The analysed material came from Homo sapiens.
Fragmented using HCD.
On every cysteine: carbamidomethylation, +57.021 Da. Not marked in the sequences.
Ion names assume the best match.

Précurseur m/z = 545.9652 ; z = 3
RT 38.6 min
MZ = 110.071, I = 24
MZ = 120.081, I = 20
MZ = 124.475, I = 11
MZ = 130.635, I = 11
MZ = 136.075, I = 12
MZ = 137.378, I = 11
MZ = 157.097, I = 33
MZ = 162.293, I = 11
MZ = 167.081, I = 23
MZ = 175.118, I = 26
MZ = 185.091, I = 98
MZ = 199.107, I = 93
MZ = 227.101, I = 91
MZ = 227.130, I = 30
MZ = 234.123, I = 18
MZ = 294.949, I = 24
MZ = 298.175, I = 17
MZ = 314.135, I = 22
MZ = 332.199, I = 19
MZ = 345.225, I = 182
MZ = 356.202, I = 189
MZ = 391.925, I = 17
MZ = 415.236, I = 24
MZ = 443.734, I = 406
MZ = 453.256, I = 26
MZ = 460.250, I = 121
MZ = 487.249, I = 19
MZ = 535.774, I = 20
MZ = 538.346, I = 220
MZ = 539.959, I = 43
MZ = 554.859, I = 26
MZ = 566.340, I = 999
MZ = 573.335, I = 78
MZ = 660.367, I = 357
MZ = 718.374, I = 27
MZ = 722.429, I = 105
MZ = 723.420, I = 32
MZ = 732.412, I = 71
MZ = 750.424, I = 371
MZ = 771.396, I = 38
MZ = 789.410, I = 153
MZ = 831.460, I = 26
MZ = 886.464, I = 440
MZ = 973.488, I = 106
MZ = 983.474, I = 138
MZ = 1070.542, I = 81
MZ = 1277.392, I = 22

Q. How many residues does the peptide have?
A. A total of 15 residues.

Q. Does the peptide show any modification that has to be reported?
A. None.

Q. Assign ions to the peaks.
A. y1 +R 175.118, y3 +LG 345.225, y4 +D 460.250, y5 +L 573.335, y6 +S 660.367, y7 +E 789.410, y8 +P 886.464, y8++ 443.734, y9 +S 973.488, y9++ 487.249, y10 +P 1070.542, y10++ 535.774, b3 +RQA 356.202, b4 +P 453.256, b4++ 227.130, b5 +L 566.340, b6++ +P 332.199, b7 +S 750.424, y7-H2O 771.396, b7-H2O 732.412, b8-H2O++ 415.236, a5 538.346, a7 722.429, p-H2O+++ 539.959, internal PS-CO 157.097, internal PS-H2O 167.081, internal PS 185.091, internal PE-CO 199.107, internal PE 227.101, internal LPS 298.175, internal SPE 314.135

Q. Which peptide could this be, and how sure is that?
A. {"RQAPLPSPESLDLGR": "99%"}

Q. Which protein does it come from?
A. Nuclear factor of activated T-cells, cytoplasmic 3 (NFATC3, Q12968), residues 1057 to 1071.

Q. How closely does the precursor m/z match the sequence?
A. Theory gives m/z 545.9653; the error is then -0.2 ppm.

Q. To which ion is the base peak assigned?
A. What appears at m/z 566.340 is b5, namely the first 5 residues (RQAPL), charge 1+.

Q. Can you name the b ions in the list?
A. b3, b4, b5, b6 and b7.